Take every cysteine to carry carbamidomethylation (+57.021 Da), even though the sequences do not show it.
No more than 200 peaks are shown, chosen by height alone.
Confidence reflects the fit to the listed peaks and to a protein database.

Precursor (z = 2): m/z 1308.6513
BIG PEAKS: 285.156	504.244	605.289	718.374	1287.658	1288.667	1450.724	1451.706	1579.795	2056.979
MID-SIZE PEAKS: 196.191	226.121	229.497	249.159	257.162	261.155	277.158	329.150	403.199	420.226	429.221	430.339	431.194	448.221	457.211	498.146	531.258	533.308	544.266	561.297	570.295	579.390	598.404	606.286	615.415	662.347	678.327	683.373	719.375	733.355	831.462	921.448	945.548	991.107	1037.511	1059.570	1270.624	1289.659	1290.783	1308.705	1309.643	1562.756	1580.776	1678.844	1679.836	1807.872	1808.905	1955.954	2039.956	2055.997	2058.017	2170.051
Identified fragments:
257.16: a3
261.16: y2
285.16: b3
420.23: a4
431.19: b4-17
448.22: b4
457.21: internal PMDL
504.24: y4
533.31: a5
544.27: b5-17
561.30: b5
570.30: internal PMDLI
605.29: y5
662.35: b6
718.37: y6
719.38: y6 13C
831.46: y7
921.45: b8-17
1037.51: b9
1059.57: y9
1270.62: y11-17
1287.66: y11
1288.67: y11 13C
1289.66: y11 13C2
1450.72: y12
1562.76: y13-17
1579.80: y13
1678.84: y14
1679.84: y14 13C
1807.87: y15
2056.00: y17
Sequences that fit:
* GNLYITFEVEYPMDLIITNENK | very strong, 99%
PTMs: none; Chemical formula: C119H182N26O38S; Share of listed intensity explained: 67%; Bond coverage: 15 of 21; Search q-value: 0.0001; Observed mass: 2615.288 Da

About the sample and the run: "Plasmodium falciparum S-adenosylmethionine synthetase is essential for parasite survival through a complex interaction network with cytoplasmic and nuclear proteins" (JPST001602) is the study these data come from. Conditions of this sample: organism: Plasmodium falciparum; strain: NF54; extract: streptavidin pull-down of biotinylated proteins; method: nanoLC-MS/MS Orbitrap Exploris 480 DDA positive mode. Proteins were digested with trypsin. Precursor fragmentation: HCD.